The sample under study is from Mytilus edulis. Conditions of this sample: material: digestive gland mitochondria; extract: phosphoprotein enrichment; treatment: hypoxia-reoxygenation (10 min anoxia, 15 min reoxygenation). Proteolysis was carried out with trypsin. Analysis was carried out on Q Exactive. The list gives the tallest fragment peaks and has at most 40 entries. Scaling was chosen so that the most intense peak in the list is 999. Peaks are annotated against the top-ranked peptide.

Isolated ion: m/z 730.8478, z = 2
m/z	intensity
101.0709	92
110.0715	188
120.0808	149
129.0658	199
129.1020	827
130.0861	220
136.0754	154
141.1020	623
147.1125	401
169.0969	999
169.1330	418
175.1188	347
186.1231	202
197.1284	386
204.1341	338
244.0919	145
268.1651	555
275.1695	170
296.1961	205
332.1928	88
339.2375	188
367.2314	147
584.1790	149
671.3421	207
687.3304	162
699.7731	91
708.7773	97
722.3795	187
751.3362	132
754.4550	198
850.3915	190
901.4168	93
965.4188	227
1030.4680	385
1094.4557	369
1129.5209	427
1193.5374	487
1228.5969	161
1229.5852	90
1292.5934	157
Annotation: {"y1": 147.1125, "y6": 751.3362, "y7": 850.3915, "y8": 965.4188, "y9": 1094.4557, "y10": 1193.5374, "y11": 1292.5934, "b2": 169.0969, "b3": 268.1651, "b4": 367.2314, "y1-H2O": 129.1020, "y1-NH3": 130.0861, "y6-CH4SO": 687.3304, "y8-CH4SO": 901.4168, "y9-CH4SO": 1030.4680, "y11-CH4SO": 1228.5969, "a2": 141.1020, "a4": 339.2375, "int. PV-CO": 169.1330, "int. PV": 197.1284, "int. PVV": 296.1961, "Q immonium": 101.0709}
Rank 1: APVVEDVEM(ox)EQAK, probability 0.99
Elemental formula: C61H101N15O24S
From protein: SHSP domain-containing protein (MEDL_36713, A0A8S3SYN5)
Taxon: Mytilus edulis